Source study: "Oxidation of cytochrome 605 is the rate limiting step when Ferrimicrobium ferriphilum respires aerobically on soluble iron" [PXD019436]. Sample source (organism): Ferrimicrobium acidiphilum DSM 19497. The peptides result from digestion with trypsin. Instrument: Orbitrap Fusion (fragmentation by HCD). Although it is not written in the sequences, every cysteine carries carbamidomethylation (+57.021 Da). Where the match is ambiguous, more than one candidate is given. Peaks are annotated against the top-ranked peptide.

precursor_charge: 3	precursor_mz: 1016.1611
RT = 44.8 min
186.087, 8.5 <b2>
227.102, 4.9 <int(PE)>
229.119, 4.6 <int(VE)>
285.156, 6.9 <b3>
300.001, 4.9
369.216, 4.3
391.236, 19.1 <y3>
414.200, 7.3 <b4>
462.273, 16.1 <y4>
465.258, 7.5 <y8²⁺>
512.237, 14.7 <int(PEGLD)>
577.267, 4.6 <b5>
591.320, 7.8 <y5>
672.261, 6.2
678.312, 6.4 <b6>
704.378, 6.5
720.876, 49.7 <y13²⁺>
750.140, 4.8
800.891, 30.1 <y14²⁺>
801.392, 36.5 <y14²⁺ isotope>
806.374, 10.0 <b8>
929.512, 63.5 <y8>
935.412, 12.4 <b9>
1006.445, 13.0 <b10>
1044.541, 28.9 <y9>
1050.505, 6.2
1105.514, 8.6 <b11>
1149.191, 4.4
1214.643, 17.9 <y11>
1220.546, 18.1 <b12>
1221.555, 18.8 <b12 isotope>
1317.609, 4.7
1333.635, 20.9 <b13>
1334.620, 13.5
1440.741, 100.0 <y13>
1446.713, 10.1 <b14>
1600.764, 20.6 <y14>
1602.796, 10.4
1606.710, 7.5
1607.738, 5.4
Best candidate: ANVEYTGAEAVDLLCPEGLDPQLEAPFK
Estimated probability: 99%
Modified residues: only the fixed ones
Error: -0.9 ppm
Cleavages seen: 19 of 27
Organism: Ferrimicrobium acidiphilum
Measured neutral mass: 3045.461 Da
Order not fixed by the main ion series: A1-N2, G7-A8, P16-E17, G18-L19, P21-L23, P26-K28